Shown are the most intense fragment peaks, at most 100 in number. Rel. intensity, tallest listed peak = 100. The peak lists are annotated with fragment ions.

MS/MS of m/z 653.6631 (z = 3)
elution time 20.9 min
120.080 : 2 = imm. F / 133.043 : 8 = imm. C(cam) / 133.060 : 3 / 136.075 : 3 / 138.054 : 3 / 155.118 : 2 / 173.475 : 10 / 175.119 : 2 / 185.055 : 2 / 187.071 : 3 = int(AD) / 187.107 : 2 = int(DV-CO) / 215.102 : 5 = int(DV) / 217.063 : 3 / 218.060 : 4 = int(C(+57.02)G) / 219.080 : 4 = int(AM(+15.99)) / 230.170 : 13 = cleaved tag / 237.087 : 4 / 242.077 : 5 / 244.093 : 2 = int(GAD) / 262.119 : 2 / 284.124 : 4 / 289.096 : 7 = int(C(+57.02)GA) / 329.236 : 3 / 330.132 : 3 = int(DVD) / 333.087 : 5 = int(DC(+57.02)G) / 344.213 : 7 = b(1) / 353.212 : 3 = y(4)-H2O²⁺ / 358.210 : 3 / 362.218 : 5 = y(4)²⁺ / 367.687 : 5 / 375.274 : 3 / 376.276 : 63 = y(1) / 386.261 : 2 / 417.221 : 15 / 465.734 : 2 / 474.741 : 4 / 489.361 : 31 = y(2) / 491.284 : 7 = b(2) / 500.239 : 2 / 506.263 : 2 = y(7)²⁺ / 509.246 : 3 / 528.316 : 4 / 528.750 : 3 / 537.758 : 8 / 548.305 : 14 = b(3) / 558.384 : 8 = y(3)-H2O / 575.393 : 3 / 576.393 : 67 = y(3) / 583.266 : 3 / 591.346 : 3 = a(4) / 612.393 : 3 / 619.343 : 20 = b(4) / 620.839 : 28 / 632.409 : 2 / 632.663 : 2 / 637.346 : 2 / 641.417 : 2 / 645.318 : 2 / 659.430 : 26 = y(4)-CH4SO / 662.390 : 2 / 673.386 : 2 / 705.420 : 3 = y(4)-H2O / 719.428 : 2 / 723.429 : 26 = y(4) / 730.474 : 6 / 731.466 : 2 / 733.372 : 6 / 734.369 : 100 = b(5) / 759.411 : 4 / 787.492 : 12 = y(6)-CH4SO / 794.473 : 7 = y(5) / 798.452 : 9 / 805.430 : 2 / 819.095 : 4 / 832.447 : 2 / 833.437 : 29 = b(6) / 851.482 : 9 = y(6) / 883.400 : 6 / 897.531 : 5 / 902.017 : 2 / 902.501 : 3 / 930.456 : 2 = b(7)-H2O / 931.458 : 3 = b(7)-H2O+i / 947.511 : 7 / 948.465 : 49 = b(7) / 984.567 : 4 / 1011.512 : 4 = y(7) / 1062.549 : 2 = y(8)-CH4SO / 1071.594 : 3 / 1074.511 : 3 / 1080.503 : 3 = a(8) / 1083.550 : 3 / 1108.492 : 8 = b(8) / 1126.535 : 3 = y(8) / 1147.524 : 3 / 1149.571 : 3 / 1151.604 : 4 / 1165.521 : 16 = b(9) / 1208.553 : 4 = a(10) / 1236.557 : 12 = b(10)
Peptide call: (+229.16)-NFGADVDC(+57.02)GAM(+15.99)SIK(+229.16)
ID confidence: high
Modified residues: a TMT 6/10/11-plex tag on the N-terminus, carbamidomethylation on C8, oxidation on M11 and a TMT 6/10/11-plex tag on K14; Formula: C77[13C]8H137N19[15N]2O27S2; Calculated monoisotopic mass: 1957.9643 Da; Explained intensity: 72%; Cleavages seen: 13 of 13; Source protein: Pherophorin domain-containing protein (CHLRE_03g155300v5, A0A2K3DW03); Residues: 631-644; Neutral mass: 1957.967 Da

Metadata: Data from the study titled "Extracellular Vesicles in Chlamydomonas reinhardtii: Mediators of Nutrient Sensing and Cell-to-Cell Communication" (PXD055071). The sample was obtained from Chlamydomonas reinhardtii. Enzyme: trypsin. Spectra from Orbitrap Fusion, fragmentation method HCD.